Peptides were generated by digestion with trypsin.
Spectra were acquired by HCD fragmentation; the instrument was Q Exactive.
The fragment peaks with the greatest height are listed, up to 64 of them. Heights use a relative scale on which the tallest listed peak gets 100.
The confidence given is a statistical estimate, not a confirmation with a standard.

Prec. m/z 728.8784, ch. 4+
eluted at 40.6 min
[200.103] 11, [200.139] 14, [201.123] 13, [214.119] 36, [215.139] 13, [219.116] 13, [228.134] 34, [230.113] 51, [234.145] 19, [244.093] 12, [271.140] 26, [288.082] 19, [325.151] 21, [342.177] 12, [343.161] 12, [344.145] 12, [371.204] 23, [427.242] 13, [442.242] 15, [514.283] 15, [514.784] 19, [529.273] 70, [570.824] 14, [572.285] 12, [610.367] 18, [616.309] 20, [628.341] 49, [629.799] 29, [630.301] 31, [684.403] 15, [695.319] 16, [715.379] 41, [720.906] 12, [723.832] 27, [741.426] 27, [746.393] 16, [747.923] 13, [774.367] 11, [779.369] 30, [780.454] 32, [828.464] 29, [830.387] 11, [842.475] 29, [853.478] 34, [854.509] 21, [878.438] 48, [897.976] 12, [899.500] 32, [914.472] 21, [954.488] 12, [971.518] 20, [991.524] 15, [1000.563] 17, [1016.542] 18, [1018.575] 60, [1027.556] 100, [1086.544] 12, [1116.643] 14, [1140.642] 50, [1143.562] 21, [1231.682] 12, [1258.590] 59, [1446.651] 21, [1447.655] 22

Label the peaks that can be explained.
ion	m/z
y2 +SK	234.145
y3 +H	371.204
y4 +A	442.242
y5 +S	529.273
y6 +V	628.341
y7 +L	741.426
y8 +T	842.475
y9 +E	971.518
y10 +D	1086.544
y11 +G	1143.562
y11++	572.285
y12 +N(+0.98)	1258.590
y12++	629.799
y13++ +M	695.319
y14 +G	1446.651
y14++	723.832
y16++ +NV	830.387
b2 +IT	215.139
b5 +TYH	616.309
b6 +V	715.379
b7 +I	828.464
b8 +A	899.500
b9 +Q	1027.556
b9++	514.283
b10 +I	1140.642
b10++	570.824
y9-NH3	954.488
internal-AQ	200.103
internal-IN-CO	200.139
internal-NV	214.119
internal-IN	228.134
internal-NVG	271.140
internal-N(+0.98)GD	288.082
y12++ isotope	630.301
y14 isotope	1447.655

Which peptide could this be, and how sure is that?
{"ITTYHVIAQIINVGMN(+0.98)GDETLVSAHSK": "confident, 99%"}

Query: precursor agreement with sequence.
By calculation the m/z is 728.8760, which means an error of +3.3 ppm.

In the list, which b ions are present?
b2, b5, b6, b7, b8, b9 and b10.

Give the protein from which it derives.
Large ribosomal subunit protein uL18 (rpl18, O26130, Methanothermobacter thermautotrophicus), residues 39 to 65.